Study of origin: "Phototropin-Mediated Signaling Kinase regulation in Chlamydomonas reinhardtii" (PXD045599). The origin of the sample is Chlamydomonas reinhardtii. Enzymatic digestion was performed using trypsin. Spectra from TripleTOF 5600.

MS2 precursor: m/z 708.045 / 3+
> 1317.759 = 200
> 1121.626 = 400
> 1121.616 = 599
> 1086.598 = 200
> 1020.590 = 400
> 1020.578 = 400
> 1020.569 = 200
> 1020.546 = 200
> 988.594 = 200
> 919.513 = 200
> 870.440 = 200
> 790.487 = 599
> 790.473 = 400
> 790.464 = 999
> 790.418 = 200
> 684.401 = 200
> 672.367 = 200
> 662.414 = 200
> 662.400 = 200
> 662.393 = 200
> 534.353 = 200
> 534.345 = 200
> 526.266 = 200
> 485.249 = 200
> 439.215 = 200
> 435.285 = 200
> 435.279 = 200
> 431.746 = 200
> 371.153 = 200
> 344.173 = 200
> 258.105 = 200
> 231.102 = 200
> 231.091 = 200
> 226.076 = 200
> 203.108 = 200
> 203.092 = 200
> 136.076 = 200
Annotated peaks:
435.279  y3 +FLR
534.345  y4 +V
662.400  y5 +Q
790.464  y7 +GA
919.513  y8 +E
1020.546  y9 +T
1121.616  y10 +T
231.102  b2 +TE
672.367  b7
1317.759  y12-H2O
870.440  b9-H2O
203.108  a2
Ranked matches: {"TEISAVADTLTTEGAQVFLR": "90%"}
Mods: none
Calculated mass: 2121.0954 Da
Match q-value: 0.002
Observed mass: 2121.113 Da
Cleavage: one end was not made by the enzyme